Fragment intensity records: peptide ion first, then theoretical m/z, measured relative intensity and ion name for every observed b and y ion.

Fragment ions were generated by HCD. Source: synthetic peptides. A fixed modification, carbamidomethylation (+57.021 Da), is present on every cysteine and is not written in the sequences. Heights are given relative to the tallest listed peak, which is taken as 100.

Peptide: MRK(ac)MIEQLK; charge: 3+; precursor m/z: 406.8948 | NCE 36
458.254 = 100% b3
288.149 = 50% b2
229.631 = 42% b3^2+
589.295 = 40% b4
147.113 = 32% y1
260.197 = 31% y2
517.298 = 27% y4
630.382 = 14% y5
388.255 = 8% y3
702.379 = 4% b5
831.422 = 3% b6

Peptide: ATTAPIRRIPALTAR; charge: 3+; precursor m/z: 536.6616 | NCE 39
175.119 = 100% y1
628.378 = 85% y6
173.092 = 50% b2
434.262 = 38% b8^2+
632.404 = 30% y11^2+
667.923 = 27% y12^2+
718.446 = 25% y13^2+
531.325 = 23% y5
741.462 = 20% y7
681.914 = 17% b13^2+
460.288 = 15% y4
314.692 = 13% y6^2+
347.204 = 12% y3
717.433 = 12% b14^2+
449.285 = 10% y8^2+
246.156 = 8% y2
574.849 = 8% b11^2+
274.140 = 7% b3
768.970 = 5% y14^2+
490.804 = 3% b9^2+
539.330 = 3% b10^2+
555.314 = 3% b6
345.177 = 2% b4
711.415 = 2% b7

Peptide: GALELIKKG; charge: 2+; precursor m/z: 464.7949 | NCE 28
400.766 = 100% y7^2+
687.440 = 52% y6
558.397 = 50% y5
242.150 = 35% b3
204.134 = 31% y2
445.313 = 29% y4
332.229 = 28% y3
371.193 = 23% b4
436.284 = 23% y8^2+
484.277 = 18% b5
800.524 = 18% y7
129.066 = 15% b2
597.361 = 8% b6
344.224 = 7% y6^2+
427.279 = 4% b8^2+

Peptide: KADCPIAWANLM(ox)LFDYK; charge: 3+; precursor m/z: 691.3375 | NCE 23
685.334 = 100% b6
756.371 = 100% b7
832.391 = 61% y6
1059.518 = 56% y8
471.729 = 46% b8^2+
507.247 = 37% b9^2+
942.450 = 37% b8
310.176 = 34% y2
572.271 = 31% y4
945.475 = 29% y7
425.203 = 27% y3
620.811 = 27% b11^2+
658.821 = 27% y10^2+
694.339 = 27% y11^2+
530.263 = 25% y8^2+
1013.487 = 24% b9
1130.555 = 22% y9
1127.530 = 20% b10
343.171 = 17% b6^2+
473.241 = 17% y7^2+
564.269 = 17% b10^2+
475.197 = 15% b4
147.113 = 12% y1
378.689 = 12% b7^2+
565.781 = 12% y9^2+
1387.650 = 10% b12
1316.634 = 7% y10
799.408 = 5% y13^2+
881.918 = 5% b15^2+
824.405 = 3% b14^2+

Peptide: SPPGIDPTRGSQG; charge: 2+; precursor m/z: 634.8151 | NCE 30
1084.538 = 100% y11
591.299 = 64% y12^2+
185.092 = 46% b2
702.353 = 43% y7
542.773 = 36% y11^2+
817.380 = 24% y8
987.485 = 18% y10
452.250 = 11% b5
567.277 = 9% b6
339.166 = 6% b4
930.464 = 4% y9
282.145 = 3% b3
597.299 = 3% b12^2+

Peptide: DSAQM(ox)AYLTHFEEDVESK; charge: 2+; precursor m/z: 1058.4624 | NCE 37
234.145 = 100% y2
203.066 = 30% b2
147.113 = 29% y1
982.436 = 29% y8
363.187 = 27% y3
462.256 = 27% y4
402.162 = 23% b4
1119.495 = 23% y9
274.103 = 22% b3
1220.543 = 22% y10
835.368 = 19% y7
549.197 = 18% b5
620.234 = 17% b6
577.283 = 16% y5
706.325 = 15% y6
1333.627 = 11% y11
560.251 = 9% y9^2+
1496.690 = 7% y12
783.298 = 6% b7
1567.728 = 6% y13

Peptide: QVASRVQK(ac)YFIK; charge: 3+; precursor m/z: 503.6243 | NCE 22
641.373 = 100% b6
605.851 = 38% y9^2+
562.335 = 10% y8^2+
570.329 = 7% y4
740.434 = 7% y5
690.904 = 6% y11^2+
147.113 = 4% y1
228.134 = 4% b2
868.493 = 4% y6
769.432 = 3% b7
407.265 = 2% y3
260.197 = 1% y2
370.721 = 1% y5^2+
434.750 = 1% y6^2+
484.284 = 1% y7^2+
625.338 = 1% b10^2+
967.561 = 1% y7

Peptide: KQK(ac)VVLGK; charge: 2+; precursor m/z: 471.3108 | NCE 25
204.134 = 100% y2
813.519 = 86% y7
738.487 = 62% b6
625.403 = 50% b5
685.461 = 50% y6
317.218 = 49% y3
147.113 = 38% y1
795.509 = 33% b7
526.335 = 21% b4
416.287 = 20% y4
407.263 = 17% y7^2+
515.355 = 17% y5
398.258 = 13% b7^2+
427.266 = 10% b3
257.161 = 7% b2
313.205 = 5% b5^2+
263.671 = 2% b4^2+
369.747 = 2% b6^2+

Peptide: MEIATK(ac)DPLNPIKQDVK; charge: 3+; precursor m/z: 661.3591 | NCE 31
261.090 = 100% b2
804.951 = 56% y14^2+
769.433 = 52% y13^2+
1151.678 = 49% y10
827.499 = 45% y7
576.343 = 42% y10^2+
246.181 = 34% y2
861.493 = 31% y15^2+
941.541 = 20% y8
374.174 = 18% b3
718.909 = 18% y12^2+
1266.705 = 18% y11
633.856 = 17% y11^2+
147.113 = 14% y1
617.362 = 13% y5
926.015 = 11% y16^2+
489.267 = 10% y4
831.392 = 6% b7
361.208 = 5% y3
445.212 = 5% b4
414.253 = 2% y7^2+
527.816 = 2% y9^2+
1054.625 = 2% y9